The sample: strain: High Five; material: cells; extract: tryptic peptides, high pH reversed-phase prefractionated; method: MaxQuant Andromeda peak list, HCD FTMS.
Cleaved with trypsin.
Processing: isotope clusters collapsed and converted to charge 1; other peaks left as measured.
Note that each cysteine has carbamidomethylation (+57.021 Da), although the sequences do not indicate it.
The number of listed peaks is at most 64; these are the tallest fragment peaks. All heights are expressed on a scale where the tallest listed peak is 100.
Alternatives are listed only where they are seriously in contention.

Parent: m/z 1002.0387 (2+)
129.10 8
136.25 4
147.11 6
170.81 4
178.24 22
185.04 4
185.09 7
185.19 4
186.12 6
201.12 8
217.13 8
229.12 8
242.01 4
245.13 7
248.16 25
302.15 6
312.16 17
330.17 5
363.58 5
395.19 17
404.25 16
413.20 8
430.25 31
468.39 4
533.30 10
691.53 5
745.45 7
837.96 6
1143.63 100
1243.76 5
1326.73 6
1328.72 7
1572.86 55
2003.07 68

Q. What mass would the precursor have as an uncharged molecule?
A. The calculation (m/z − 1.00728) × 2 returns 2002.063 Da.

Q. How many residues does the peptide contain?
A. Residues: 19.

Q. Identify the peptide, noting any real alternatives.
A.
1. EVTTPFGKPSDVLVEGVTK: very high, 99%

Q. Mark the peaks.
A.
* 129.10 = y1-H2O
* 147.11 = y1
* 185.09 = int(PS)
* 186.12 = int(GK)
* 201.12 = a2
* 217.13 = int(PF-CO)
* 229.12 = b2
* 245.13 = int(PF)
* 248.16 = y2
* 302.15 = int(PFG)
* 312.16 = b3-H2O
* 330.17 = b3
* 404.25 = y4
* 413.20 = b4-H2O
* 533.30 = y5
* 745.45 = y7
* 1143.63 = y11
* 1572.86 = y15
* 2003.07 = prec

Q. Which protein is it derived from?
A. S-methyl-5'-thioadenosine phosphorylase (LOC113499273, A0A7E5W4R3, Trichoplusia ni), residues 30 to 48.

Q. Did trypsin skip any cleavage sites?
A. It has none.

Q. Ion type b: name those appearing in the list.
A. b2 and b3.

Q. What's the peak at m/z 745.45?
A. m/z 745.45 is due to y7, that is, the last 7 residues (LVEGVTK), charge 1+.